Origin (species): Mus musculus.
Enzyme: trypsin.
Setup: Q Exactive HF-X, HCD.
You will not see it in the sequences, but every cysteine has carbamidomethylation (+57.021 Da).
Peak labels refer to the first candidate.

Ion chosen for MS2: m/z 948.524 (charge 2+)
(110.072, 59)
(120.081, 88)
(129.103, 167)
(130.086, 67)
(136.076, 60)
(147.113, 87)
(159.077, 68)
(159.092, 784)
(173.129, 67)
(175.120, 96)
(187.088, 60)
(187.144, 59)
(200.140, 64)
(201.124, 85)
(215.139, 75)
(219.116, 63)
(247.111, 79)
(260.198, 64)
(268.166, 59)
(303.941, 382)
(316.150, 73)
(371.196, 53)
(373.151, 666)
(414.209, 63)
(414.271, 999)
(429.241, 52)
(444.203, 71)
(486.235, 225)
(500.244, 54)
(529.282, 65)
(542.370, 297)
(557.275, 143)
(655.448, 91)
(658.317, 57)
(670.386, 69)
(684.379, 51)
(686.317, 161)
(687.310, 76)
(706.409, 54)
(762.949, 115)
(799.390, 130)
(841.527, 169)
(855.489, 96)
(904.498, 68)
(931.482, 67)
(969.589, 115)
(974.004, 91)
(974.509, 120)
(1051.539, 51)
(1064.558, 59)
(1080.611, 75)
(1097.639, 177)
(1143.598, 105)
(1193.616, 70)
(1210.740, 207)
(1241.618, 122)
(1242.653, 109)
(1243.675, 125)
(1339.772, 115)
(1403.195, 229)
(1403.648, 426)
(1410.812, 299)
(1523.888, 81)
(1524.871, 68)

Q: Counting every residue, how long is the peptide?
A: 16 residues long.

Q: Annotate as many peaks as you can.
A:
147.113,y1+
260.198,y2+
414.271,y4+
542.370,y5+
655.448,y6+
841.527,y7+
969.589,y8+
1097.639,y9+
1210.740,y10+
1339.772,y11+
670.386,y11++
1410.812,y12+
1523.888,y13+
855.489,y14++
373.151,b3+
486.235,b4+
557.275,b5+
686.317,b6+
799.390,b7+
1241.618,b10+
129.103,y1-H2O+
130.086,y1-NH3+
1080.611,y9-NH3+
159.077,a2+
658.317,a6+
268.166,int. PGL
159.092,immonium W

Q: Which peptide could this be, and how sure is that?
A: DAWLAELQQWLKPGLK (very strong)

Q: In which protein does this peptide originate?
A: Monocyte differentiation antigen CD14 (Cd14, P10810), residues 154 to 169.

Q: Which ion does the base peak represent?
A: The peak at m/z 414.271 is the ion y4+, which here means the last 4 residues (PGLK), charge 1+.

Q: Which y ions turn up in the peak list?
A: y1, y2, y4, y5, y6, y7, y8, y9, y10, y11, y12, y13 and y14.

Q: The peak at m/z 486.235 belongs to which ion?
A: m/z 486.235 is b4+: the first 4 residues (DAWL), charge 1+.